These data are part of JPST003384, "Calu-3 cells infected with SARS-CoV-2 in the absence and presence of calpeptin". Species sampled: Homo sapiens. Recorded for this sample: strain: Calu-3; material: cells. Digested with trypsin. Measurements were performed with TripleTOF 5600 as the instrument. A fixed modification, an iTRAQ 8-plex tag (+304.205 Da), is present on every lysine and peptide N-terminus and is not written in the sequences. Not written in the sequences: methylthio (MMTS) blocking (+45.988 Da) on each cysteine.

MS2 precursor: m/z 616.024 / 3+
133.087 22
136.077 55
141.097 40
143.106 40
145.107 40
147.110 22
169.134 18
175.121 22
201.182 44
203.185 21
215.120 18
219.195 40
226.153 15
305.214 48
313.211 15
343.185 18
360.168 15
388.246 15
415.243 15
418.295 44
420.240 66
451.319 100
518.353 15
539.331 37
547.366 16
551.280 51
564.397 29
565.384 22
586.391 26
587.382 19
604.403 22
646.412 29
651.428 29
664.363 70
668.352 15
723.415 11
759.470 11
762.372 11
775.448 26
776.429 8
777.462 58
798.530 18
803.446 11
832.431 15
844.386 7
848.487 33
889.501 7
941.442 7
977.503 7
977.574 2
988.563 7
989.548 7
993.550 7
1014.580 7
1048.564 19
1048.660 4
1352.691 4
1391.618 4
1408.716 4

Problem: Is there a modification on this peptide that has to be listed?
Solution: No, nothing to report.

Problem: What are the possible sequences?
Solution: DMLLAEAFSLK - confident, 99%

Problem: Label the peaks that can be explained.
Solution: 305.21: intact tag | 420.24: b1+ | 451.32: y1+ | 551.28: b2+ | 564.40: y2+ | 651.43: y3+ | 664.36: b3+ | 848.49: b5+ | 1048.56: b7+

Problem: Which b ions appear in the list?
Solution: b1, b2, b3, b5 and b7.

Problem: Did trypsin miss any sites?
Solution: No site was missed.